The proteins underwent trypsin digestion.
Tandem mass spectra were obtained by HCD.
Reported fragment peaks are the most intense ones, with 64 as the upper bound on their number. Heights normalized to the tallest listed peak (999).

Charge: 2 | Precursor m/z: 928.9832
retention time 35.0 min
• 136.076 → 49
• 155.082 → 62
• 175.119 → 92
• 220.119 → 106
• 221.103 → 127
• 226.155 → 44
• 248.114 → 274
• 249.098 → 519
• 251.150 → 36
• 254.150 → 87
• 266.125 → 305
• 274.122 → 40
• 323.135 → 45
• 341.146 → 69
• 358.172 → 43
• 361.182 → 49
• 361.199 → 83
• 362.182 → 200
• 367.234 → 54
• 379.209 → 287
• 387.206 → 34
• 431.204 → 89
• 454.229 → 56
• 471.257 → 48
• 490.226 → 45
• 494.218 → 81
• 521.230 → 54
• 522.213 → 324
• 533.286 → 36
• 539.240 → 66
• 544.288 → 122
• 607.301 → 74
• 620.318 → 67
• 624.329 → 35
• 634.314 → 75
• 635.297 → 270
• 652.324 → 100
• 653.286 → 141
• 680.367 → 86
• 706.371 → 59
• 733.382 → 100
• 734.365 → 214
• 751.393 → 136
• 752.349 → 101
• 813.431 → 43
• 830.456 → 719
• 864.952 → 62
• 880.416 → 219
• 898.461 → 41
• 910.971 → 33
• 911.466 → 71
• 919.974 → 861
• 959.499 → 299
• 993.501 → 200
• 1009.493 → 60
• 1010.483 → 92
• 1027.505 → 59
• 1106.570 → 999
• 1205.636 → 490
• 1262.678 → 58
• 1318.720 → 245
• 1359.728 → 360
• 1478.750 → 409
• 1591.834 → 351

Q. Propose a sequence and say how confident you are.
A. QHLC(cam)LVFEPLSMNLR 99%

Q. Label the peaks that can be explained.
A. 175.119: y1 | 248.114: b2-H2O | 249.098: b2-NH3 | 251.150: int. HL | 266.125: b2 | 274.122: int. LC(cam) | 361.199: b3-H2O | 362.182: b3-NH3 | 379.209: b3 | 387.206: int. LC(cam)L | 521.230: b4-H2O | 522.213: b4-NH3 | 533.286: y4 | 539.240: b4 | 620.318: y5 | 624.329: a5 | 634.314: b5-H2O | 635.297: b5-NH3 | 652.324: b5 | 733.382: b6-H2O | 734.365: b6-NH3 | 751.393: b6 | 813.431: y7-NH3 | 830.456: y7 | 864.952: y14^2+ | 898.461: b7 | 919.974: parent-H2O^2+ | 959.499: y8 | 1009.493: b8-H2O | 1010.483: b8-NH3 | 1027.505: b8 | 1106.570: y9 | 1205.636: y10 | 1318.720: y11 | 1478.750: y12 | 1591.834: y13

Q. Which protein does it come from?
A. Serine/threonine-protein kinase PRP4 homolog (PRP4K, Q13523), residues 761 to 775.

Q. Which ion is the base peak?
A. What appears at m/z 1106.570 is y9, namely the last 9 residues (FEPLSMNLR), charge 1+.

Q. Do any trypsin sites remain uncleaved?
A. No site was missed.